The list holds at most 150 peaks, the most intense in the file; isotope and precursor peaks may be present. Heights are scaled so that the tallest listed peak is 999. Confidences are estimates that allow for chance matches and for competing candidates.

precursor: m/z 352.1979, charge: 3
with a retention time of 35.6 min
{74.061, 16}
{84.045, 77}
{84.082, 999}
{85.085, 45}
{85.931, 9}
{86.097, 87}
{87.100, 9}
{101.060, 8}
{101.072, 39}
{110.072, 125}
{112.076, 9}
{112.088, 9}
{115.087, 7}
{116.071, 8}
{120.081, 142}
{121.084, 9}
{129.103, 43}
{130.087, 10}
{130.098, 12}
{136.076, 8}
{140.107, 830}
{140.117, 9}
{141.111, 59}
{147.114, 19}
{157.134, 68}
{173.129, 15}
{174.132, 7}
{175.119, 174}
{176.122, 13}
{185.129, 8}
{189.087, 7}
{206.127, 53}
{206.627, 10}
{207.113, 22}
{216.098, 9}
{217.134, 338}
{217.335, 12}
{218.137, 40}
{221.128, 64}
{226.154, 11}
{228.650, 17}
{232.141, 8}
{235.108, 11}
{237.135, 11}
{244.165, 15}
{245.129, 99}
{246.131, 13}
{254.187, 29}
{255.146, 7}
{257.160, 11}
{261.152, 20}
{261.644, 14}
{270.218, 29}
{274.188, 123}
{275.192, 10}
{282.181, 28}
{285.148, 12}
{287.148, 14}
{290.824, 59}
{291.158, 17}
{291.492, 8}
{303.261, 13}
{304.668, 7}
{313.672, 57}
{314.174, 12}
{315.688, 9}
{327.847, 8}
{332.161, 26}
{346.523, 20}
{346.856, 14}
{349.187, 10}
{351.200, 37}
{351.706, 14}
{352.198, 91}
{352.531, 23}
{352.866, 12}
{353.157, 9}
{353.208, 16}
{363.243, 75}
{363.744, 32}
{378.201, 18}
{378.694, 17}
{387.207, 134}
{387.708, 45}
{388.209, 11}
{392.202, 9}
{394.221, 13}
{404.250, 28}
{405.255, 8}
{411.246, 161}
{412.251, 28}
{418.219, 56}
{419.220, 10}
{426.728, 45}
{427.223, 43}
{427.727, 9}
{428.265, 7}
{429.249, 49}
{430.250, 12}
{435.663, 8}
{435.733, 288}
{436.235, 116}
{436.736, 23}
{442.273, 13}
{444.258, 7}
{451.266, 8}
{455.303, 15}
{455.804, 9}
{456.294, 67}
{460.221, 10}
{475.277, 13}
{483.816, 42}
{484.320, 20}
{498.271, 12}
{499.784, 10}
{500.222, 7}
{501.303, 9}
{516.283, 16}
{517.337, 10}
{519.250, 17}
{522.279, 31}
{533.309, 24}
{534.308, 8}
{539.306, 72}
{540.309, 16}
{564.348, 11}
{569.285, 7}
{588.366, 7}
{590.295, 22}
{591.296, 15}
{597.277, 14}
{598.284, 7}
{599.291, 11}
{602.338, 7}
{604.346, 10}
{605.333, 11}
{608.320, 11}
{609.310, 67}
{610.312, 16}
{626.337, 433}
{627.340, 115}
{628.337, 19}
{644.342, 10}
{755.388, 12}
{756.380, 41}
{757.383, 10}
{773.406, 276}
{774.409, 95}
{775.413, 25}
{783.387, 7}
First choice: TQKATNHVR, 0.95
PTMs: none | Molecular formula: C43H75N17O14 | Calculated monoisotopic mass: 1053.5679 Da | Error: +3.7 ppm | Bonds covered: 4 of 8 | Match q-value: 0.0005 | Precursor neutral mass: 1053.572 Da | Order not shown by the fragments: T1-A4, T5-N6
Marked peaks:
| m/z | ion |
|---|---|
| 74.061 | a1 |
| 84.045 | imm Q-NH3 |
| 84.082 | imm K-NH3 |
| 85.085 | imm K-NH3 isotope |
| 101.072 | imm Q |
| 110.072 | imm H |
| 112.088 | imm R-NH3 |
| 175.119 | y1 |
| 176.122 | y1 isotope |
| 206.127 | y3++ |
| 206.627 | y3++ isotope |
| 257.160 | y2-NH3 |
| 274.188 | y2 |
| 275.192 | y2 isotope |
| 304.668 | y5-H2O++ |
| 313.672 | y5++ |
| 314.174 | y5++ isotope |
| 346.523 | precursor-NH3+++ |
| 346.856 | precursor-NH3+++ isotope |
| 352.198 | precursor+++ |
| 352.531 | precursor+++ isotope |
| 352.866 | precursor+++ 2nd isotope |
| 353.157 | internal TNH |
| 394.221 | y3-NH3 |
| 411.246 | y3 |
| 412.251 | y3 isotope |
| 429.249 | b4 |
| 430.250 | b4 isotope |
| 609.310 | y5-NH3 |
| 610.312 | y5-NH3 isotope |
| 626.337 | y5 |
| 627.340 | y5 isotope |
| 644.342 | b6 |

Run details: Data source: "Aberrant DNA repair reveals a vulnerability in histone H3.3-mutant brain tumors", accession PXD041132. The sample was sourced from Homo sapiens. Sample details: strain: U2OS; material: cells (histone gel bands from total extract). Proteolysis was carried out with trypsin. MS/MS on Q Exactive HF, fragmentation by HCD.